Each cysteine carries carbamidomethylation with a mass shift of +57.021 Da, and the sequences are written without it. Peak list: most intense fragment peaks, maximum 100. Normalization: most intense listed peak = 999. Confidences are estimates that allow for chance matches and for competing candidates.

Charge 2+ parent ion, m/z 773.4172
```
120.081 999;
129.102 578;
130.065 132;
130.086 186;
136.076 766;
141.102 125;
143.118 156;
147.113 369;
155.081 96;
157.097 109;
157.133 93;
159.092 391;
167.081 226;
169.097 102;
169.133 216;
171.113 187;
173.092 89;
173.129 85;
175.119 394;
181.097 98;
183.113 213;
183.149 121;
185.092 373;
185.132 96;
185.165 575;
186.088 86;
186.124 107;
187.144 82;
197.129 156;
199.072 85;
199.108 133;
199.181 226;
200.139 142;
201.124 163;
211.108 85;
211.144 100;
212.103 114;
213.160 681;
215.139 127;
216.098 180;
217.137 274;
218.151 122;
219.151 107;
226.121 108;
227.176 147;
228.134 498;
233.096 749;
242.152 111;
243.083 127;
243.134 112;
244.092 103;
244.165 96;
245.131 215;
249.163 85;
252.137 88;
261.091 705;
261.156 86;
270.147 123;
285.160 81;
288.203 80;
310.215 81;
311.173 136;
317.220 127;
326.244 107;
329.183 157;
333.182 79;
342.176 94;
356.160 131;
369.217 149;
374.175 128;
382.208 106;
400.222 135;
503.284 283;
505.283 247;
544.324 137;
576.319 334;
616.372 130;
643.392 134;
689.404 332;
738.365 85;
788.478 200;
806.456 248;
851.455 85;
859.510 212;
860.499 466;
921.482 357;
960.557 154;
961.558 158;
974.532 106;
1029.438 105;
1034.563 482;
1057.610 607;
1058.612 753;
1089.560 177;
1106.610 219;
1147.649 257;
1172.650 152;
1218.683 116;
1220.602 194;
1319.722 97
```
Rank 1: VLIMDNPFIGLDAK
Confidence in the match: 0.98
Modifications: none; Formula: C71H116N16O20S; Theoretical neutral mass: 1544.8273 Da; Precursor error: -4.8 ppm; Explained intensity: 25%; Backbone bonds with an ion: 10 of 13; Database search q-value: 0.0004; Precursor neutral mass: 1544.820 Da; Residues the ladder does not order: V1-L2, P7-F8, G10-L11
Fragment matches: immonium F at 120.081, y1-18 at 129.102, y1-17 at 130.086, y1 at 147.113, a2 at 185.165, y2-18 at 200.139, y2-17 at 201.124, b2 at 213.160, y2 at 218.151, b3 at 326.244, y3 at 333.182, y5 at 503.284, y6 at 616.372, y8 at 860.499, y9 at 974.532, y10 at 1089.560, y11 at 1220.602
Likely also present: EMLNPTAVIAGMGLK (2+), giving b2 at 261.091, y3 at 317.220, b3 at 374.175, y5 at 505.283, y6 at 576.319, y7 at 689.404, y8 at 788.478, y9 at 859.510, y10 at 960.557, y11 at 1057.610

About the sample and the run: Protease used: trypsin. Recorded with HCD fragmentation (instrument: Q Exactive HF).